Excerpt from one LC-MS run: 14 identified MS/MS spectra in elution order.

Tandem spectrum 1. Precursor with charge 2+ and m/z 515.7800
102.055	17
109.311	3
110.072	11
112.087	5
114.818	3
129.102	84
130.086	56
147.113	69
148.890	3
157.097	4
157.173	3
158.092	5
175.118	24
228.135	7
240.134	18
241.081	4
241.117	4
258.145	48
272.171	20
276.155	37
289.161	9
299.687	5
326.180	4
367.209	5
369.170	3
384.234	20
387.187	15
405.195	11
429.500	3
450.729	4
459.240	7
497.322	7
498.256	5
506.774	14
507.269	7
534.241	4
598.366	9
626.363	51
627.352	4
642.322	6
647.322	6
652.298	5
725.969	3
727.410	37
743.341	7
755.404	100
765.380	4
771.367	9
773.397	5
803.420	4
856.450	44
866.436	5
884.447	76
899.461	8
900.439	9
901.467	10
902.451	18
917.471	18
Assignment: INRIEEEK
Estimated confidence: confident, 99%
Theoretical neutral mass: 1029.5455 Da
Intensity explained: 80%
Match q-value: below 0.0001
Order taken from the database: none
Peak assignments:
755.40: b6
129.10: y1-18
884.45: b7
147.11: y1
130.09: y1-17
626.36: b5
258.15: y2-18
856.45: a7
276.16: y2
727.41: a6
384.23: b3
917.47: y7
102.06: imm. E
387.19: y3-18
506.77: precursor-18^2
405.20: y3
598.37: a5
900.44: y7-17
899.46: y7-18
497.32: b4
228.14: b2
459.24: y7^2
507.27: precursor-17^2
647.32: y5
866.44: b7-18
112.09: imm. R-17
367.21: b3-17
534.24: y4
803.42: y6
450.73: y7-17^2

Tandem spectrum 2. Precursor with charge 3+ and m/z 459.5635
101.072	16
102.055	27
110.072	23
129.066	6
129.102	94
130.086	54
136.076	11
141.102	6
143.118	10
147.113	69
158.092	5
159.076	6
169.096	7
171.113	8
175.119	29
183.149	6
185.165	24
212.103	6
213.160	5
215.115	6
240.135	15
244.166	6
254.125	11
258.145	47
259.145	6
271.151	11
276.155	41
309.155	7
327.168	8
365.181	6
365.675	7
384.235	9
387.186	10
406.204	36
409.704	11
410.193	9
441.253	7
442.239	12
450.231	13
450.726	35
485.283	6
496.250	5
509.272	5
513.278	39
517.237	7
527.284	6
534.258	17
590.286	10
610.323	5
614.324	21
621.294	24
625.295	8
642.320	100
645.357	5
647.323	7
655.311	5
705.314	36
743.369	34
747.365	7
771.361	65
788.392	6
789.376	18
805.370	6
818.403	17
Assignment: IPASASTQSQGSSR
Estimated confidence: probable, 90%
Theoretical neutral mass: 1375.6692 Da
Intensity explained: 13%
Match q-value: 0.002
Order taken from the database: I1-S6, T7-Q8, G11-S13
Peak assignments:
406.20: y4
175.12: y1
621.29: y6
534.26: y5
101.07: imm. Q
517.24: y5-17
183.15: a2
527.28: b6
158.09: y1-17
610.32: b7-18
509.27: b6-18

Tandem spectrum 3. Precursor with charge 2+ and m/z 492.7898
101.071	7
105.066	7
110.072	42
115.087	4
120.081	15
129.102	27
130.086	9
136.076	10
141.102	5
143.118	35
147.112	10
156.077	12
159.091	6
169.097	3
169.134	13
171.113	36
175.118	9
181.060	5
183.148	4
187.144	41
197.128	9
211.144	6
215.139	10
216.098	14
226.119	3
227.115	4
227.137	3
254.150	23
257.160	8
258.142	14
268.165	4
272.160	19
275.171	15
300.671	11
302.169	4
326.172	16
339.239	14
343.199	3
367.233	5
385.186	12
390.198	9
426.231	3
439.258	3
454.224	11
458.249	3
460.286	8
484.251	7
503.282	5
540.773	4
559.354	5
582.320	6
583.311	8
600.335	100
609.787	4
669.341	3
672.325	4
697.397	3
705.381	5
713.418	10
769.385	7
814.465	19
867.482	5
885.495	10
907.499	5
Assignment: VATLPLDQK
Estimated confidence: confident, 99%
Theoretical neutral mass: 983.5651 Da
Intensity explained: 64%
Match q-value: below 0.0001
Order taken from the database: none
Peak assignments:
600.34: y5
187.14: int TL-28
171.11: b2
143.12: a2
129.10: y1-18
254.15: b3-18
272.16: b3
814.47: y7
326.17: int PLD
275.17: y2
258.14: y2-17
300.67: y5^2
885.50: y8
713.42: y6
147.11: y1
215.14: int TL
130.09: y1-17
197.13: int TL-18
390.20: y3
583.31: y5-17
257.16: y2-18
101.07: imm. Q
582.32: y5-18
211.14: int LP
367.23: b4-18
503.28: y4
183.15: int LP-28
439.26: int LPLD

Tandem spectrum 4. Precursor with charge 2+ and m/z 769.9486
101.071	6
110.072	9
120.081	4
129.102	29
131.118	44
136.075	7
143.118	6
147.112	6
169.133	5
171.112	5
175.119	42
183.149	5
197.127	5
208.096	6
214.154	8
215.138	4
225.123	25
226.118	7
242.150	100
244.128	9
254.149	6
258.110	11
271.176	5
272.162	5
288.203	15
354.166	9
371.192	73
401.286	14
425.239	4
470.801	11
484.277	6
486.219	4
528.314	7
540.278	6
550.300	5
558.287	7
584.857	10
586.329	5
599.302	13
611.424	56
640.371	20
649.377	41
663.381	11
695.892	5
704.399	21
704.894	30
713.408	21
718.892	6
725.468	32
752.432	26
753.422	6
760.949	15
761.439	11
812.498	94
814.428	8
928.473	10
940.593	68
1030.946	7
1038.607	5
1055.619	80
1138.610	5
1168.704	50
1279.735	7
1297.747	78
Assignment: LQELDKSNPILLR
Estimated confidence: confident, 99%
Theoretical neutral mass: 1537.8828 Da
Intensity explained: 80%
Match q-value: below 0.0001
Order taken from the database: P9-I10
Peak assignments:
242.15: b2
812.50: y7
1055.62: y9
1297.75: y11
371.19: b3
940.59: y8
611.42: y5
1168.70: y10
175.12: y1
649.38: y11^2
725.47: y6
704.89: y12-17^2
225.12: b2-17
713.41: y12^2
704.40: y12-18^2
640.37: y11-18^2
760.95: precursor-18^2
288.20: y2
401.29: y3
599.30: b5
258.11: int QE
761.44: precursor-17^2
470.80: y8^2
584.86: y10^2
928.47: b8
354.17: b3-17
244.13: int DK
214.15: a2
814.43: b7
528.31: y9^2
1279.74: y11-18
101.07: imm. Q
484.28: b4
271.18: y2-17
1138.61: b10
486.22: int QELD

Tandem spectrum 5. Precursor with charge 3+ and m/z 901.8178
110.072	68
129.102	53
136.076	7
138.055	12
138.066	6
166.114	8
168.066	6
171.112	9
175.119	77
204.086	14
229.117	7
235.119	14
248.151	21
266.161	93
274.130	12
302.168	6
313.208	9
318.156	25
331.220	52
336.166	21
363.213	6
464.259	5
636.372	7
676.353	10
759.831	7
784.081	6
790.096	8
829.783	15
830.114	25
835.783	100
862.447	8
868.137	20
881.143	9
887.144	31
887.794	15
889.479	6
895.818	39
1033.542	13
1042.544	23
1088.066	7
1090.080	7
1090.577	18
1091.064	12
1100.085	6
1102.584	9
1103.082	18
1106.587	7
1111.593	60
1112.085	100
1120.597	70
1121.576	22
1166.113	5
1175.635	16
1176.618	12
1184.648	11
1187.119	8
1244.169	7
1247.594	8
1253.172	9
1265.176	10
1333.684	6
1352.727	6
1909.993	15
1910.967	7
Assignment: TPHKPFLLFRDETLTYAQVDRR
Estimated confidence: probable, 90%
Theoretical neutral mass: 2702.4293 Da
Intensity explained: 65%
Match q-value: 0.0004
Order taken from the database: P5-D11, E12-D20
Peak assignments:
835.78: y20^3
1112.09: y18-17^2
266.16: int HK
175.12: y1
1120.60: y18^2
110.07: imm. H
1111.59: y18-18^2
331.22: y2
895.82: precursor-18^3
318.16: b3-18
336.17: b3
868.14: y21^3
1175.64: y19-18^2
235.12: int PH
1184.65: y19^2
676.35: y11^2
1265.18: b21^2
313.21: y2-18
1253.17: y20^2
171.11: a2
790.10: y19^3
166.11: y2^2
1187.12: b20^2
1244.17: y20-18^2
136.08: imm. Y
363.21: int PHK
1333.68: y11-18
464.26: b4

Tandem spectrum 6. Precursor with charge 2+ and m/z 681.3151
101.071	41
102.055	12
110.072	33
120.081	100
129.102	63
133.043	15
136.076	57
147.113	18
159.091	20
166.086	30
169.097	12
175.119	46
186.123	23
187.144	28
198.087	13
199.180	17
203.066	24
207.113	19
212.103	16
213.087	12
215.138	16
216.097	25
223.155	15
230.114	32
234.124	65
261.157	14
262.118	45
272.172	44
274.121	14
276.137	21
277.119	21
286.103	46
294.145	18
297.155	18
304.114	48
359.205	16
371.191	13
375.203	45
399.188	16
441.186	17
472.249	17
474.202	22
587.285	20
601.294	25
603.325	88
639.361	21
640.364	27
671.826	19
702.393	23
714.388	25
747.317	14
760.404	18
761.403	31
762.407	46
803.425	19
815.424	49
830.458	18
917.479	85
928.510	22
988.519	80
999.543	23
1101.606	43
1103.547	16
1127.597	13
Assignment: SDTISFTQTSQF
Estimated confidence: probable, 90%
Theoretical neutral mass: 1360.6147 Da
Intensity explained: 19%
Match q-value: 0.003
Order taken from the database: S1-D2, I4-S10
Peak assignments:
120.08: imm. F
304.11: b3
286.10: b3-18
101.07: imm. Q
166.09: y1
203.07: b2
277.12: y2-17
276.14: y2-18
294.15: y2
399.19: b4-18
Another precursor seems to contribute: NFLASQVPFPSR (2+, m/z 681.86): y1 175.12, b2 262.12, y3 359.21, b3 375.20, y5 603.33, y6 702.39, b7 760.40, y7 830.46, y8 917.48, y9 988.52, y10 1101.61

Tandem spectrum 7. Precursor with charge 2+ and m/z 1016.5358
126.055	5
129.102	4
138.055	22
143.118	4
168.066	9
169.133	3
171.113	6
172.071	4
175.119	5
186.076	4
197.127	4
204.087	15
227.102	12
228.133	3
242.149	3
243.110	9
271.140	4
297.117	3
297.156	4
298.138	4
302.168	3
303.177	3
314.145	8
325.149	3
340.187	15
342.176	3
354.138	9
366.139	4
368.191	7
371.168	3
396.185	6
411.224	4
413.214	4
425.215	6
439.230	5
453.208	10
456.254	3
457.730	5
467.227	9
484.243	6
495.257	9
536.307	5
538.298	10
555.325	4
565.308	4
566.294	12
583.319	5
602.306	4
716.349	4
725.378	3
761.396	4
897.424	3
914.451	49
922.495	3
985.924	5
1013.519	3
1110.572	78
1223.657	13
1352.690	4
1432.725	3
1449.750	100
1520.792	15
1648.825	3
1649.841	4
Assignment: GIVNGAAPELPVPTGGPMAGAR
Estimated confidence: confident, 99%
Theoretical neutral mass: 2031.0571 Da
Intensity explained: 70%
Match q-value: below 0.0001
Order taken from the database: G1-I2, V3-A6, P13-T14, P17-A19, G20-A21
Peak assignments:
1449.75: y15
1110.57: y12
914.45: y10
340.19: int PEL
1520.79: y16
1223.66: y13
227.10: int PE
566.29: b7-17
495.26: b6-17
243.11: int NGA
314.15: int NGAA
171.11: b2
536.31: int PELPV
583.32: b7
175.12: y1
555.33: a7
297.16: int GAAP
565.31: b7-18
716.35: y8
298.14: int APE
602.31: y6
271.14: int VNG
411.22: int APEL
1352.69: y14
197.13: int PV
172.07: int NG
143.12: a2
922.50: b10
1432.73: y15-17
725.38: y15^2
1013.52: y11
342.18: int VNGA
897.42: y10-17
169.13: int PV-28
303.18: y3

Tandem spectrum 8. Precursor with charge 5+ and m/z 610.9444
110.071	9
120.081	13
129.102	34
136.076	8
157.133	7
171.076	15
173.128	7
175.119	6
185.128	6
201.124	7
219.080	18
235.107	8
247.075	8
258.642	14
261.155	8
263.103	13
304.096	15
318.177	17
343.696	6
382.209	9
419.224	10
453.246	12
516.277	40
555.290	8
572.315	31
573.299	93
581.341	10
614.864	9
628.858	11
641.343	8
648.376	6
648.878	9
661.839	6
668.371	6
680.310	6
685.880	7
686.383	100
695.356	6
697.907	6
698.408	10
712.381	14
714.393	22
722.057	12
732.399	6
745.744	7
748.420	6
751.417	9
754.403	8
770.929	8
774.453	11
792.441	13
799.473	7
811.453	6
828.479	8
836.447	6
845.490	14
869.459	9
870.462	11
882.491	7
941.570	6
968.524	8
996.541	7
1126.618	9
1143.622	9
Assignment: KTVEKEILSDINGIMKPGLNAILGPTGGGK
Estimated confidence: confident, 99%
Theoretical neutral mass: 3049.6846 Da
Intensity explained: 63%
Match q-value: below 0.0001
Order taken from the database: K1-I7, S9-D10, K16-A21, G28-K30
Peak assignments:
686.38: y8
573.30: y7
516.28: y6
129.10: y1-18
572.32: b10^2
714.39: b13^2
318.18: y4
258.64: y6^2
453.25: int PGLNA
628.86: b11^2
419.22: y5
1143.62: b10
751.42: b21^3
1126.62: b21^2
382.21: int PGLN
968.52: b18-18^2
555.29: y7-18
770.93: b14^2
828.48: b7
261.16: y3
173.13: int TV-28
799.47: y9
157.13: int AI-28
201.12: int TV
685.88: b12^2
668.37: y8-18
941.57: b8
185.13: int AI
836.45: b15^2
343.70: y8^2
811.45: b7-17

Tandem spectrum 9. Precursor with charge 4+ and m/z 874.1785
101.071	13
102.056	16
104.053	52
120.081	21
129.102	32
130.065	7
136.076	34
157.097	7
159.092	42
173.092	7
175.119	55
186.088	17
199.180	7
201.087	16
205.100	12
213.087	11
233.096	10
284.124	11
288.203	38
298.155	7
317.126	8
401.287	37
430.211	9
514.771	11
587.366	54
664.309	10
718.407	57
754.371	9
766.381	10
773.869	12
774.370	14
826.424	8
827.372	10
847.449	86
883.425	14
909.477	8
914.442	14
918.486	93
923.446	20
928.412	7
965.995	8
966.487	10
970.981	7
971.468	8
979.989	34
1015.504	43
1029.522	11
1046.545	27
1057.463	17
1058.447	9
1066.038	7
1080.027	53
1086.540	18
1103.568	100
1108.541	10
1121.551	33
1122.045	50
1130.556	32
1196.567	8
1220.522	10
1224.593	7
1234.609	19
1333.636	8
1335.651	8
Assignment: KWDSFYTEYLGRPTTLAETMGQAEMWLIR
Estimated confidence: confident, 99%
Theoretical neutral mass: 3492.6846 Da
Intensity explained: 87%
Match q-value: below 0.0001
Order taken from the database: K1-D3, S4-F5, L10-R12, P13-T15
Peak assignments:
1103.57: y9
918.49: y7
847.45: y6
718.41: y5
175.12: y1
587.37: y4
1080.03: b18^2
104.05: imm. M
1122.05: b19-17^2
1015.50: b17^2
159.09: imm. W
288.20: y2
401.29: y3
136.08: imm. Y
979.99: b16^2
1121.55: b19-18^2
1130.56: b19^2
1046.55: y8
120.08: imm. F
923.45: b15^2
1234.61: y10
1086.54: y9-17
186.09: int GQ
1057.46: b8
102.06: imm. E
201.09: int AE
914.44: b15-18^2
774.37: b12^2 isotope
101.07: imm. Q
205.10: int TM-28
773.87: b12^2
514.77: y8-18^2
1029.52: y8-17
664.31: b5
1220.52: b9
233.10: int TM
827.37: b6
430.21: b3
317.13: int MGQ
1335.65: y11
971.47: b16-17^2
928.41: b7
298.16: b2-17
173.09: int AE-28
970.98: b16-18^2

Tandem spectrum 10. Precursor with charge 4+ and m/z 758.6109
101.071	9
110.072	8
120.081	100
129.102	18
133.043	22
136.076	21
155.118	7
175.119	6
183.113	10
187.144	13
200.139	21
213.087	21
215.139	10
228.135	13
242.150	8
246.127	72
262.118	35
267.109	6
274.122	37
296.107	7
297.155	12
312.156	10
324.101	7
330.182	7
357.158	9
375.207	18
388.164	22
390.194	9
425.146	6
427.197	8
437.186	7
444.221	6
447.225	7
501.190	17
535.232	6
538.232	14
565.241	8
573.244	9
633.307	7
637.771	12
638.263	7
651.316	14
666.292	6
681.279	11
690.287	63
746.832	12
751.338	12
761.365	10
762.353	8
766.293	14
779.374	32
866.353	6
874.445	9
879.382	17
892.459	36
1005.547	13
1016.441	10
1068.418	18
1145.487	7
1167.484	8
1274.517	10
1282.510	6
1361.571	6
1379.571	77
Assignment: LTC[Carbamidomethyl]YLQLLFNIC[Carbamidomethyl]IPDVSDDHIHEES
Estimated confidence: confident, 99%
Theoretical neutral mass: 3030.4103 Da
Intensity explained: 81%
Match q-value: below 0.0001
Order taken from the database: L1-T2, C3-Y4, F9-C12, S17-D18, H20-I21, H22-S25
Peak assignments:
120.08: imm. F
1379.57: y12
246.13: int IC[Carbamidomethyl]-28
690.29: y12^2
274.12: int IC[Carbamidomethyl]
892.46: b7
262.12: int FN
779.37: b6
133.04: imm. C(cam)
388.16: int NIC[Carbamidomethyl]
213.09: int PD
136.08: imm. Y
200.14: int NI-28
1068.42: y9
501.19: y4
651.32: b5
538.23: b4
1005.55: b8
228.14: int NI
187.14: a2
751.34: y6
746.83: y13^2
681.28: y12-18^2
761.37: b6-18
215.14: b2
312.16: int PDV
357.16: b3-18
874.45: b7-18
101.07: imm. Q
1167.48: y10
565.24: int C[Carbamidomethyl]YLQ
762.35: b6-17
242.15: int LQ
110.07: imm. H
633.31: b5-18
324.10: int C[Carbamidomethyl]Y
437.19: int C[Carbamidomethyl]YL
296.11: int C[Carbamidomethyl]Y-28
866.35: y7
1282.51: y11
535.23: int FNIC[Carbamidomethyl]
425.15: int TC[Carbamidomethyl]Y
1361.57: y12-18
267.11: int HE

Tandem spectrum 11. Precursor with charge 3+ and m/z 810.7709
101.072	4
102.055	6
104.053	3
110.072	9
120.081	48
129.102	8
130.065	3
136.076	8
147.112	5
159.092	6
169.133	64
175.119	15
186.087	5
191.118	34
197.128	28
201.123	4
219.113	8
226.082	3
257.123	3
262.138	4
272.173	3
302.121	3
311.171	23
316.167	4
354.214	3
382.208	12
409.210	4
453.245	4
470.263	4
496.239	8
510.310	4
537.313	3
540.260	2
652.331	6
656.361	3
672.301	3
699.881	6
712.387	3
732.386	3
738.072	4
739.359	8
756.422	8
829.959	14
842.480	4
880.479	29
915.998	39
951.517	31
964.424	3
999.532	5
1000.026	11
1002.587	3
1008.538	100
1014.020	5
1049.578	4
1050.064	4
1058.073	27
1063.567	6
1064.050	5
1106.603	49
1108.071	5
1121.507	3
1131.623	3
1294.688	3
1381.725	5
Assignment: AFPVNAATFLSYEYLLRLWR
Estimated confidence: confident, 99%
Theoretical neutral mass: 2429.2896 Da
Intensity explained: 83%
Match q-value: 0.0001
Order taken from the database: A1-F2, Y12-E13, Y14-W19
Peak assignments:
1008.54: y16^2
169.13: int PV-28
1106.60: y18^2
120.08: imm. F
916.00: y14^2
191.12: a2
951.52: y15^2
880.48: y13^2
197.13: int PV
1058.07: y17^2
311.17: int PVN
175.12: y1
829.96: y12^2
382.21: int PVNA
1000.03: y16-17^2
136.08: imm. Y
219.11: b2
756.42: y11^2
699.88: y10^2
102.06: imm. E
159.09: imm. W
1381.73: y10-17
999.53: y16-18^2
186.09: int NA
453.25: int PVNAA
738.07: y18^3
201.12: int LS
316.17: b3
510.31: y7^2
257.12: int NAA
1002.59: y7-17
656.36: y9^2
1131.62: y8-17
1294.69: y9-17

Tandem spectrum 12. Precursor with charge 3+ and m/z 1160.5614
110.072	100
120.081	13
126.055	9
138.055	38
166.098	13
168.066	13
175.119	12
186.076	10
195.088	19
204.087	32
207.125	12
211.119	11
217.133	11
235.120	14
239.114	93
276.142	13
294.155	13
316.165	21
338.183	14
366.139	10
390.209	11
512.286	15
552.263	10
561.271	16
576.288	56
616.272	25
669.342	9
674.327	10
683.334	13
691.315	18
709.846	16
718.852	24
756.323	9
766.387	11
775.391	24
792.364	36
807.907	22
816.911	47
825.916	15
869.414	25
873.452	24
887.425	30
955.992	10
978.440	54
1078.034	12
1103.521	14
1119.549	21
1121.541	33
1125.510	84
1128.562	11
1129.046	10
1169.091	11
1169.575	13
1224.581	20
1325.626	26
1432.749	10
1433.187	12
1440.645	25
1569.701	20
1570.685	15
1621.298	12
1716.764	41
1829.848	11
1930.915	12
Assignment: HTVYDGTLPHPFALTIFEDTVFWTDWNTR
Estimated confidence: confident, 99%
Theoretical neutral mass: 3478.6622 Da
Intensity explained: 80%
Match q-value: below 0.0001
Order taken from the database: H1-T2, Y4-D5, G6-L8, P9-H10, P11-F12, N27-T28
Peak assignments:
110.07: imm. H
239.11: b2
1125.51: y8
576.29: y4
978.44: y7
816.91: b15-18^2
1716.76: y13
792.36: y6
1121.54: b10
887.43: b8
1325.63: y10
616.27: b5
1440.65: y11
869.41: b8-18
775.39: b14^2
873.45: b16-18^2
718.85: b13^2
316.17: int PFA
1119.55: b20-18^2
1224.58: y9
1569.70: y12
691.32: y5
561.27: b10^2
709.85: b13-18^2
825.92: b15^2
338.18: b3
235.12: int PH
1103.52: b10-18
120.08: imm. F
683.33: b12^2
207.13: int PH-28
1621.30: y27^2
175.12: y1
1078.03: b19^2
1930.92: y15
211.12: a2
1128.56: b20^2
390.21: y3
1169.09: b21-18^2
766.39: b14-18^2
1829.85: y14
955.99: b17^2
674.33: b12-18^2
552.26: b10-18^2
756.32: b7-18

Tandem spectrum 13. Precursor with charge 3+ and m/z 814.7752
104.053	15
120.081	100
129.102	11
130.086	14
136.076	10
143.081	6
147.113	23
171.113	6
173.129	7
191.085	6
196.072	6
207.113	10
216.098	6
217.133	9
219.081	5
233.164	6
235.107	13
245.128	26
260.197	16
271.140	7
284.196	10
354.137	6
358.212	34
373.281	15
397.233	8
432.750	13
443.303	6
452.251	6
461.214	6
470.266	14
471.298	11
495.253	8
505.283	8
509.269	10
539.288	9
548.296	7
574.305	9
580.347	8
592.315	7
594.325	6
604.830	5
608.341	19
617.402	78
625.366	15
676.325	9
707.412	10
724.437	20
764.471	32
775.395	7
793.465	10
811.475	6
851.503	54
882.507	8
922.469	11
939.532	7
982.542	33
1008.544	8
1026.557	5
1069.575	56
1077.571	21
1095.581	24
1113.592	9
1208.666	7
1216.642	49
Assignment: LGLANGVVSAGSSIFSMSFPFLIK
Estimated confidence: confident, 99%
Theoretical neutral mass: 2441.3029 Da
Intensity explained: 80%
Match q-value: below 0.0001
Order taken from the database: L1-G2, A4-V7, P20-F21
Peak assignments:
120.08: imm. F
617.40: y5
1069.58: y9
851.50: y7
1216.64: y10
358.21: int PFL
982.54: y8
764.47: y6
245.13: int FP
1095.58: b13-18
147.11: y1
724.44: b8
608.34: b7-17
260.20: y2
104.05: imm. M
625.37: b7
373.28: y3
130.09: y1-17
235.11: int FS
129.10: y1-18
471.30: int PFLI
707.41: b8-17
207.11: int FS-28
509.27: b6-17
284.20: b3
217.13: int FP-28
1113.59: b13
1008.54: b12-18
505.28: int FPFL
882.51: b10
271.14: int NGV
1208.67: b14-18
939.53: b11
191.09: int SM-28
811.48: b9
216.10: int SAG
452.25: b5-17
171.11: b2
1026.56: b12
219.08: int SM

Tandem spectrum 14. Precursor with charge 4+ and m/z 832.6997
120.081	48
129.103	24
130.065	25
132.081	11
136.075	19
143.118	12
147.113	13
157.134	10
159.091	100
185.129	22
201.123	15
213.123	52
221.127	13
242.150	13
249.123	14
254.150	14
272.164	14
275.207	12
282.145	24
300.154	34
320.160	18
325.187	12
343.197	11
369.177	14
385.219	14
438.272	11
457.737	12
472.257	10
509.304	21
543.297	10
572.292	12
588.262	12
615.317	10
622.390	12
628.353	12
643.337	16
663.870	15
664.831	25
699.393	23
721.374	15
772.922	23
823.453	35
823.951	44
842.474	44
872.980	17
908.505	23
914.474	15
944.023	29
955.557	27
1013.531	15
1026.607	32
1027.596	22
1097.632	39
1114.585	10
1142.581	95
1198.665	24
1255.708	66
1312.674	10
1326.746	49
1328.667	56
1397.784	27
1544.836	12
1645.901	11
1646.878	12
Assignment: [Acetyl]-GLSSNSAVRVEWIAAVTFAAGTAALGYLAYKK
Estimated confidence: confident, 99%
Theoretical neutral mass: 3326.7663 Da
Intensity explained: 88%
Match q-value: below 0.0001
Order taken from the database: G1-L2, S4-S6, A7-R9, G26-Y27
Peak assignments:
159.09: imm. W
1142.58: b11
1255.71: y12
1328.67: b12
213.12: b2
1326.75: y13
120.08: imm. F
842.47: y7
823.95: y16^2 isotope
1097.63: y10
823.45: y16^2
300.15: b3
1026.61: y9
944.02: y19^2
955.56: y8
1397.78: y14
664.83: b12^2
282.15: b3-18
1198.67: y11
129.10: y1-18
699.39: y14^2
772.92: y15^2
908.51: y18^2
185.13: a2
509.30: y4
136.08: imm. Y
320.16: int TFA
872.98: y17^2
721.37: b13^2
663.87: y13^2
201.12: int LS
1013.53: b10
914.47: b9
369.18: b4-18
249.12: int TF
272.16: a3
385.22: int RVE
147.11: y1
221.13: int TF-28
242.15: int AAV
588.26: b6
628.35: y12^2
1544.84: y15
622.39: y5
275.21: y2
457.74: b9^2
343.20: int AAVT
1645.90: y16
438.27: y3
1114.59: a11

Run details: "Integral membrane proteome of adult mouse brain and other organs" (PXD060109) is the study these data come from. This sample is of Mus musculus origin. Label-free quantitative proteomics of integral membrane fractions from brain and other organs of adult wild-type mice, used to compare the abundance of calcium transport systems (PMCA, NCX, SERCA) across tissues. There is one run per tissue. Recorded for this sample: genotype: wild type; material: kidney; extract: integral membrane fraction (carbonate-extracted); time: adult. The proteins were cleaved with trypsin.